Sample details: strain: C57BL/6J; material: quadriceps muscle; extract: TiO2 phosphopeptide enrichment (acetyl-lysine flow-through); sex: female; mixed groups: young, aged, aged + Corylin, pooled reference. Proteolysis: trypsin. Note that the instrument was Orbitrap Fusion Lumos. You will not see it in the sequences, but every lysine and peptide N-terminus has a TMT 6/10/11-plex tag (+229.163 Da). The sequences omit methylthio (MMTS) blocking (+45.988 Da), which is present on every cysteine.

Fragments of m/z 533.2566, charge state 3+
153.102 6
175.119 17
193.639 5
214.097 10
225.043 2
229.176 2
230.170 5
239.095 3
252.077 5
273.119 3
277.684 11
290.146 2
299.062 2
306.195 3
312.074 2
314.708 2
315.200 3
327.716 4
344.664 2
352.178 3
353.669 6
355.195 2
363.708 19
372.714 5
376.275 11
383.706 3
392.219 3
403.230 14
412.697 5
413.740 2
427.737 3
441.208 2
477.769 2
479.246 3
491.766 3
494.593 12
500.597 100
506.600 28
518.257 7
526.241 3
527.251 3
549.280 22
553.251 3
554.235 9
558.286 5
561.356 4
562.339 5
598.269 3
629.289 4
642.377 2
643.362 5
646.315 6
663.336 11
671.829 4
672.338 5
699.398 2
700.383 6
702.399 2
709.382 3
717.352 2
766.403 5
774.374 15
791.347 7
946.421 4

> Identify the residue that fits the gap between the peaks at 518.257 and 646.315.
The spacing of 128.058 matches glutamine (Q), whose residue mass is 128.059.

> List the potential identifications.
RVS(ph)GDGAQDLDR
Match confidence: 99%

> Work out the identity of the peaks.
precursor-H3PO4+++ = 500.597, b9-H3PO4++ = 549.280, b5-H3PO4++ = 363.708, y1 = 175.119, y7 = 774.374, y3 = 403.230, b11-H3PO4++ = 663.336, b3-H3PO4++ = 277.684, y4 = 518.257, y5 = 646.315, b1++ = 193.639, b5++ = 412.697, cleaved tag = 230.170, y5-NH3 = 629.289, y9 = 946.421, b9++ = 598.269, b8-H3PO4++ = 491.766, b7-H3PO4++ = 427.737, precursor-H2O+++ = 527.251, b6-H3PO4++ = 392.219, y2-NH3 = 273.119, b4-H3PO4++ = 306.195, y6 = 717.352, y2 = 290.146, b6++ = 441.208

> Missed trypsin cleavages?
Missed sites: 1, after R1.

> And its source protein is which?
Insulin receptor substrate 2 (Irs2, P81122), residues 554 to 565.

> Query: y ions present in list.
y1, y2, y3, y4, y5, y6, y7 and y9.

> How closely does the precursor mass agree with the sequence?
The calculated m/z equals 533.2559; accordingly, the error equals +1.2 ppm.